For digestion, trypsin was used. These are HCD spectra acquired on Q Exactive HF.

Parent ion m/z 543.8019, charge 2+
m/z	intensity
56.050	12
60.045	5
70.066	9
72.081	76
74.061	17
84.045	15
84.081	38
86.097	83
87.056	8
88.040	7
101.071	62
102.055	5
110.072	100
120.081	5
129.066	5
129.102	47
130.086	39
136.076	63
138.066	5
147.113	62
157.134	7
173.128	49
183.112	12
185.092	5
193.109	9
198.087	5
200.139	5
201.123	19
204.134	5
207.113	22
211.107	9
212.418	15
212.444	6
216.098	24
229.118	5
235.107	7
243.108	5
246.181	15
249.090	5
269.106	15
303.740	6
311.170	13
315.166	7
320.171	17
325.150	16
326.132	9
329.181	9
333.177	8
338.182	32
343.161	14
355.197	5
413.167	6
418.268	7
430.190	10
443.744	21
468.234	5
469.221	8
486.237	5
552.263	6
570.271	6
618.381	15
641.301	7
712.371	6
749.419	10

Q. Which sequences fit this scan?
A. SLHMTVTAVK
ID confidence: 99%

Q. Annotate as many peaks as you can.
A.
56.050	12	?
60.045	5	a1
70.066	9	?
72.081	76	Imm-V
74.061	17	Imm-T
84.045	15	?
84.081	38	Imm-K-NH3
86.097	83	Imm-L/I
87.056	8	?
88.040	7	?
101.071	62	?
102.055	5	?
110.072	100	Imm-H
120.081	5	?
129.066	5	?
129.102	47	y1-H2O
130.086	39	y1-NH3
136.076	63	?
138.066	5	?
147.113	62	y1
157.134	7	?
173.128	49	a2
183.112	12	b2-H2O
185.092	5	?
193.109	9	?
198.087	5	?
200.139	5	?
201.123	19	b2
204.134	5	?
207.113	22	?
211.107	9	?
212.418	15	?
212.444	6	?
216.098	24	?
229.118	5	?
235.107	7	?
243.108	5	?
246.181	15	y2
249.090	5	?
269.106	15	internal-HM
303.740	6	?
311.170	13	?
315.166	7	?
320.171	17	b3-H2O
325.150	16	?
326.132	9	?
329.181	9	?
333.177	8	?
338.182	32	b3
343.161	14	?
355.197	5	?
413.167	6	?
418.268	7	y4
430.190	10	?
443.744	21	y8++
468.234	5	?
469.221	8	b4
486.237	5	?
552.263	6	b5-H2O
570.271	6	b5
618.381	15	y6
641.301	7	?
712.371	6	?
749.419	10	y7

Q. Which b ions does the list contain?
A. b2, b3, b4 and b5.